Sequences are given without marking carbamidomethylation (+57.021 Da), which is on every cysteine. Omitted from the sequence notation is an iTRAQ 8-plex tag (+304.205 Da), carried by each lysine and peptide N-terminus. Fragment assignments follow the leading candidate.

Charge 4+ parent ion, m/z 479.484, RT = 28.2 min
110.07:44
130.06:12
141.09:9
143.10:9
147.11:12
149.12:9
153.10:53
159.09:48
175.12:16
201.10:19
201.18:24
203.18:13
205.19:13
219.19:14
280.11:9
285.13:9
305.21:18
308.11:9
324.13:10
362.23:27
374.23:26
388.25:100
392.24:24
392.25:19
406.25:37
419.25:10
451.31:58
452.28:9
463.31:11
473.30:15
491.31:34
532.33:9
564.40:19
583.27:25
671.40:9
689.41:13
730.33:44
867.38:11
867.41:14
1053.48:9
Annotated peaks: y1 +R 175.12 | y4 +CFT 583.27 | y5 +F 730.33 | y6 +H 867.41 | b1 +T 406.25 | internal-GEH 324.13 | imm H 110.07
Interpretation: TIPMDGEHFCFTR [very likely]
Modifications: only the fixed ones | Chemical formula: C77[13C]7H127N22[15N]O24S2 | Monoisotopic mass: 1913.9071 Da | Matched intensity: 22% | Backbone bonds with an ion: 5 of 12 | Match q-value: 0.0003 | Source protein: Aldehyde dehydrogenase domain-containing protein (ALDH1B1, A0ABI7WQ65) | Neutral mass: 1913.907 Da | Residues whose order the peaks leave open: I2-E7, C10-T12

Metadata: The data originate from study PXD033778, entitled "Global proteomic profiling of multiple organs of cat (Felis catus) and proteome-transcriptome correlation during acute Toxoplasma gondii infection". Sample source (organism): Felis catus. Recorded for this sample: time: 7 days post-infection. Enzymatic digestion was performed using trypsin. Instrument = TripleTOF 5600.